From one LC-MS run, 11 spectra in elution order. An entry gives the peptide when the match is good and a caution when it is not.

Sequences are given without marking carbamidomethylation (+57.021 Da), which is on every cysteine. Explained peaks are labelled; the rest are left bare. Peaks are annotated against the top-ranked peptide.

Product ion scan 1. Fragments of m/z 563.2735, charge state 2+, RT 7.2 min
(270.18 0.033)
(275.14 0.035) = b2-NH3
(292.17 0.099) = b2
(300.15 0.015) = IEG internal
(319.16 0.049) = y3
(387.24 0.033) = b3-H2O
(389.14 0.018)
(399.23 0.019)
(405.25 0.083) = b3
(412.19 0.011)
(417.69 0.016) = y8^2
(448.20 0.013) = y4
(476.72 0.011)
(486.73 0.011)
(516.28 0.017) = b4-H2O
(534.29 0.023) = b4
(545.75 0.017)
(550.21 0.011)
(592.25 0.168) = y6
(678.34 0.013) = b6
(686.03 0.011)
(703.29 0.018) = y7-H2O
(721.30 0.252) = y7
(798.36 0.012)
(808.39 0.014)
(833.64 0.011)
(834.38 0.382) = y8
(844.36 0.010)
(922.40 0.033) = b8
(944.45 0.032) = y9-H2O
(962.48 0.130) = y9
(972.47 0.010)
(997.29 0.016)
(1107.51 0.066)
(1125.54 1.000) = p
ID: YKIEGSEDGK (confidence 99%)
Calculated mass: 1124.5350 Da; Protein's organism: Akkermansia muciniphila

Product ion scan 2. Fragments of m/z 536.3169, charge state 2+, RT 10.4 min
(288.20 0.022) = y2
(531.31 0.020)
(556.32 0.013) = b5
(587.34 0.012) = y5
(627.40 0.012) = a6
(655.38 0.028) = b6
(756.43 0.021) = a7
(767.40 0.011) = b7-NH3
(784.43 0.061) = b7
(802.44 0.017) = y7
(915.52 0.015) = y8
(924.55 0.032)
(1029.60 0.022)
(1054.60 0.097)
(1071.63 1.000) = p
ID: RISQAVELR (confidence 90%)
Calculated mass: 1070.6196 Da; Protein's organism: Akkermansia muciniphila

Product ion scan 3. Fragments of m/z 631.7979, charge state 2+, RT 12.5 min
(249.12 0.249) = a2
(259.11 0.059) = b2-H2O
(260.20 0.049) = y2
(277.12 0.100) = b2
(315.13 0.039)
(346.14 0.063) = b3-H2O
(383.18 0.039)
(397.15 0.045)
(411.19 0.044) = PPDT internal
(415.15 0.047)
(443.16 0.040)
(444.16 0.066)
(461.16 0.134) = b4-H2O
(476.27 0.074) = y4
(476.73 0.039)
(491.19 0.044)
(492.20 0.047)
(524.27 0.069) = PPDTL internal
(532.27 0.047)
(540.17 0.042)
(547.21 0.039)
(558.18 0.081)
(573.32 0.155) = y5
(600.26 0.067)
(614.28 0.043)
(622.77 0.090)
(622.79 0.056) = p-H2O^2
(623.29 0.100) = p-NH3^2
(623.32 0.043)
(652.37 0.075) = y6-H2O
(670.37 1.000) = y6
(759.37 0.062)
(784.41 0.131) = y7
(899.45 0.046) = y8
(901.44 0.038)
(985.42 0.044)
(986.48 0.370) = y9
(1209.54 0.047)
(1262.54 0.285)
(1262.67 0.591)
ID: EFSDNPPDTLK (confidence 99%)
Calculated mass: 1261.5826 Da; Protein's organism: Akkermansia muciniphila

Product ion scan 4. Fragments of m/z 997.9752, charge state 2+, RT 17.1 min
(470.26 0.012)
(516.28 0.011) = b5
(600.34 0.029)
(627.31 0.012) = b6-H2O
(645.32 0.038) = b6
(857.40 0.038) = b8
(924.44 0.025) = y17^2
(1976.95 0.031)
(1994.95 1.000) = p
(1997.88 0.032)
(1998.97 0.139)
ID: FPGLTEPDPSYHGLSYSK (confidence 60%)

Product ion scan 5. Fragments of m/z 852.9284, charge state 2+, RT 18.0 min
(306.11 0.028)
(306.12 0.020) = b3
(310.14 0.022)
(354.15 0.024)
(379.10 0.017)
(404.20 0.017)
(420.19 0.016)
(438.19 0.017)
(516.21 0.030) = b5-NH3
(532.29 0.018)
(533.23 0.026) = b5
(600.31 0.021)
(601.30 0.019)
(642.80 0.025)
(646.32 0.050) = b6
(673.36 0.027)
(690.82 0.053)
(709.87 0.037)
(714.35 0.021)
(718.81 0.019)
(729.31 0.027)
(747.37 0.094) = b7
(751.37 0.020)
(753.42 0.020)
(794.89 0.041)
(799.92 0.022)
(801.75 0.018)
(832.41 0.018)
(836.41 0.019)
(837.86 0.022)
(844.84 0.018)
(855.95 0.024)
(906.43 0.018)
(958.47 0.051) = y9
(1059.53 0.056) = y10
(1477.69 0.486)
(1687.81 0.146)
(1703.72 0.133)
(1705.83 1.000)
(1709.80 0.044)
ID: M[Oxidation]SALNITPDDVSNAIK (confidence 90%)
Calculated mass: 1703.8400 Da; Protein's organism: Akkermansia muciniphila

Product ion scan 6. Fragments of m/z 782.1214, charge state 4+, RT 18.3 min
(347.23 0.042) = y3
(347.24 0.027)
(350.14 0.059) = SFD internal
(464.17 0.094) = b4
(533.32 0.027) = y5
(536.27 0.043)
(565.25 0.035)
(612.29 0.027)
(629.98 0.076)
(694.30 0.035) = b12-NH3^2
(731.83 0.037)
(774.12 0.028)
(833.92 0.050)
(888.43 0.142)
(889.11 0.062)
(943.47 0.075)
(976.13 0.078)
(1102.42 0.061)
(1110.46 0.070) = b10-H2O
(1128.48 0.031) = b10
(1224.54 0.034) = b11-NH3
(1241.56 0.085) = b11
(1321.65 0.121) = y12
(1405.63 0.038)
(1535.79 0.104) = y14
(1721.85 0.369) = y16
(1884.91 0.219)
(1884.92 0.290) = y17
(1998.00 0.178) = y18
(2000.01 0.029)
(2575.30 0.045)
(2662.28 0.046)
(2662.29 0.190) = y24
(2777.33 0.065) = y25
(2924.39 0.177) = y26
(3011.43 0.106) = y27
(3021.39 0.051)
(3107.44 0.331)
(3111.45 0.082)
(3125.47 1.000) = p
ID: NSFDPHMDALLYGETLSHQNANHSVSLK (confidence 90%)
Calculated mass: 3124.4672 Da; Protein's organism: Akkermansia muciniphila

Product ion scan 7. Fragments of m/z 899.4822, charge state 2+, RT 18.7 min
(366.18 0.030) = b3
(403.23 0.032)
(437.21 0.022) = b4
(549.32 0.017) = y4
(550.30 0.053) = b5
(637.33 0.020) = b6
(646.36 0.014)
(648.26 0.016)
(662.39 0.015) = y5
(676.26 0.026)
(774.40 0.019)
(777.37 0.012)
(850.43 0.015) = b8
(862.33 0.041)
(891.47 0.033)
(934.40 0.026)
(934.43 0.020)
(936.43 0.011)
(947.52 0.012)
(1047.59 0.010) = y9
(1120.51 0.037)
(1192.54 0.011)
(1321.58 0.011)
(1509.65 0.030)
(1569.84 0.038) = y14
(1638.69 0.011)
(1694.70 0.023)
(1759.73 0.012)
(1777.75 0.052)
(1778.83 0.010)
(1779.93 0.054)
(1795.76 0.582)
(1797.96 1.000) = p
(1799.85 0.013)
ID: LDHALSNVNTALFLNR (confidence 90%)
Calculated mass: 1796.9533 Da; Protein's organism: Akkermansia muciniphila
Apparently also in the isolation window: TGEGMEAWCEEIVER [z=2] - y3 403.23, b7 676.26, y6 774.40, b8 862.33, y7 934.43, y8 1120.51, y14 1694.70

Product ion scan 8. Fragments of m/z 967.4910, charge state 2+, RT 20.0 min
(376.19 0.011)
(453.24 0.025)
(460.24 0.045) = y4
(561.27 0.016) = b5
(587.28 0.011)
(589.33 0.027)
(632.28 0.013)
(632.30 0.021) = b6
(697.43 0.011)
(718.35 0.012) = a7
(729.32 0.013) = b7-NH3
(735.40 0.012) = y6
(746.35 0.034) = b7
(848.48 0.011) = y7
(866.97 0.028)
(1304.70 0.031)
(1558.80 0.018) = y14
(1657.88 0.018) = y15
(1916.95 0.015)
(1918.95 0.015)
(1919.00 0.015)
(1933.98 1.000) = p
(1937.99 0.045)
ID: FEVANANPGWLFKPSEK (confidence 90%)
Calculated mass: 1932.9734 Da; Protein's organism: Akkermansia muciniphila

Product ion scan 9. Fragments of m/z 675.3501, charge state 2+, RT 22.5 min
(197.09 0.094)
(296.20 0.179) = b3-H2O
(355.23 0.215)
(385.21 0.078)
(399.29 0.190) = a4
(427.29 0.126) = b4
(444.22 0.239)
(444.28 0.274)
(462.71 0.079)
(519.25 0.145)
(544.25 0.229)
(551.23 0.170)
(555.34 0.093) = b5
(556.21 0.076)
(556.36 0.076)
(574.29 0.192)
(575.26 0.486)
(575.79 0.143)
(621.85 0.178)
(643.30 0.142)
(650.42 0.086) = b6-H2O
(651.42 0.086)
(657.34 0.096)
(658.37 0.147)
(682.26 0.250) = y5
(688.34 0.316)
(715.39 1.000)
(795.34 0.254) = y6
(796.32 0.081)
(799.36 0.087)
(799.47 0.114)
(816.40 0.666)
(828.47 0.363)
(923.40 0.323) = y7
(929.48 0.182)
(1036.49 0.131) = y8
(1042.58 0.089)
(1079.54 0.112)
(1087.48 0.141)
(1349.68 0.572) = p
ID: VTLLQLM[Oxidation]AECR (confidence 90%)
Calculated mass: 1348.6843 Da; Protein's organism: Akkermansia muciniphila

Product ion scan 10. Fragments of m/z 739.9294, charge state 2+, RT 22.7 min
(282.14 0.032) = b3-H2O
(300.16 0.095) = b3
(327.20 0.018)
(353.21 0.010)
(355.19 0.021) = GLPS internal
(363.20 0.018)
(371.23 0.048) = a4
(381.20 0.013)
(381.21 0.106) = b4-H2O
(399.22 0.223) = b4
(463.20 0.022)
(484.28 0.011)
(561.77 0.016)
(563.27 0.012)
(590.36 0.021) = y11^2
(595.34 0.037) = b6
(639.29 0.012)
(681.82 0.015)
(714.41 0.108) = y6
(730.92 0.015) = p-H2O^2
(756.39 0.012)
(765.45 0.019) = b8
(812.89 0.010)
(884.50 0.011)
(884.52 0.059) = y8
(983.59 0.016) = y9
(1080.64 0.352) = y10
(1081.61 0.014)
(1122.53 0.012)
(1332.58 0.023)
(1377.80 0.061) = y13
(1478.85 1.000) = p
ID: TPTVPVGLPSELLR (confidence 90%)
Calculated mass: 1477.8504 Da; Protein's organism: Akkermansia muciniphila

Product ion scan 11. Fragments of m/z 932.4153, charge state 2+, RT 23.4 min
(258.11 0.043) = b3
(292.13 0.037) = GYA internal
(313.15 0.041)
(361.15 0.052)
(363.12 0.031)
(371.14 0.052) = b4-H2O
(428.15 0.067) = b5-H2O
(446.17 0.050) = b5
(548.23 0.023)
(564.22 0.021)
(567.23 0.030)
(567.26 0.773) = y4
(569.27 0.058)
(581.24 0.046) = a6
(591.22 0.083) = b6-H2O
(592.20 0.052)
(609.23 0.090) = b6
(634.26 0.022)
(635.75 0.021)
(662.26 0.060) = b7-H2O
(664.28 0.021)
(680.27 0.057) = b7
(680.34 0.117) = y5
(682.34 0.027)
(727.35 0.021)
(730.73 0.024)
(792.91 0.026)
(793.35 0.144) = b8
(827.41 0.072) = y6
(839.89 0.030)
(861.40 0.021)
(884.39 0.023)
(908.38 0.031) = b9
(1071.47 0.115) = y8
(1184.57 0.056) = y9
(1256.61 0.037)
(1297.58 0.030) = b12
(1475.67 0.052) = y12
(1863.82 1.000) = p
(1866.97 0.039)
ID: EGAMGYAIDEFLPCYK (confidence 99%)
Calculated mass: 1862.8219 Da; Protein's organism: Akkermansia muciniphila

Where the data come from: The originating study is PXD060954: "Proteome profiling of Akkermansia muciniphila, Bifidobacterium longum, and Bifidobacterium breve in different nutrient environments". The sample was taken from Akkermansia muciniphila ATCC BAA-835. The study asks how glycans shape growth and protein expression of Akkermansia muciniphila, Bifidobacterium breve and Bifidobacterium longum in monoculture and pairwise co-culture. Cultures were grown anaerobically for 24 h in BHI base medium alone or with glucose + N-acetylglucosamine, mucin or arabinoxylan, with three biological replicates each, and analysed by label-free proteomics. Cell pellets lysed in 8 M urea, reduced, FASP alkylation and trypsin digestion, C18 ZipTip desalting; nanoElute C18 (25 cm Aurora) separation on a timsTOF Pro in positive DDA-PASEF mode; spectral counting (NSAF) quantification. Experimental condition: strain: ATCC BAA-835; treatment: monoculture; medium: BHI base medium; material: cell pellet; time: 24 h. The protease used was trypsin. The instrument was timsTOF Pro.